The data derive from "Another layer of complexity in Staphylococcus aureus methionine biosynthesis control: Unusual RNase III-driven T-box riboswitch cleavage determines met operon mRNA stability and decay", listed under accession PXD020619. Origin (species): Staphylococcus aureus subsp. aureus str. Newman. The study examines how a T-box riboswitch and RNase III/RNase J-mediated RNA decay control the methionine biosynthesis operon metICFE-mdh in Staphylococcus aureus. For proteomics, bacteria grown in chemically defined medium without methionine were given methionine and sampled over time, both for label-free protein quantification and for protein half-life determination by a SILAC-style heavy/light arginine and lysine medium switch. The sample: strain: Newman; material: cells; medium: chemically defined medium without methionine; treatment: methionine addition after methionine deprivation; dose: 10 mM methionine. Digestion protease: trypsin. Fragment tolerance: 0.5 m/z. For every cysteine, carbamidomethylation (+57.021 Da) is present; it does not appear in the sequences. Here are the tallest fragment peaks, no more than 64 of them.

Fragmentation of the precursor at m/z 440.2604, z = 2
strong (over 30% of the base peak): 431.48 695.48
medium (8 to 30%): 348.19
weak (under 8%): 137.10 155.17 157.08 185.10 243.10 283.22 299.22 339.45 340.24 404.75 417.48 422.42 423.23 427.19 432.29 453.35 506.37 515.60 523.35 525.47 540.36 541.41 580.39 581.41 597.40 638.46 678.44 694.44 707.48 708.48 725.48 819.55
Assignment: ALNQLGQK(+8) - firm, 99%
Formula: C31[13C]6H66N10[15N]2O12; Calculated monoisotopic mass: 878.5065 Da; Precursor error: -0.3 ppm; Explained intensity: 88%; Backbone bonds with an ion: 7 of 7; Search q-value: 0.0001; Source protein: N5-carboxyaminoimidazole ribonucleotide synthase (purK, Q99V32); Protein's organism: Staphylococcus aureus; Residues the ladder does not order: none
Annotation:
| m/z | ion |
|---|---|
| 155.17 | y1 |
| 283.22 | y2 |
| 340.24 | y3 |
| 453.35 | y4 |
| 581.41 | y5 |
| 695.48 | y6 |
| 348.19 | y6^2 |
| 404.75 | y7^2 |
| 185.10 | b2 |
| 299.22 | b3 |
| 427.19 | b4 |
| 540.36 | b5 |
| 597.40 | b6 |
| 725.48 | b7 |
| 678.44 | y6-NH3 |
| 523.35 | b5-NH3 |
| 708.48 | b7-NH3 |
| 157.08 | a2 |
| 431.48 | prec-H2O^2 |
| 541.41 | b5+i |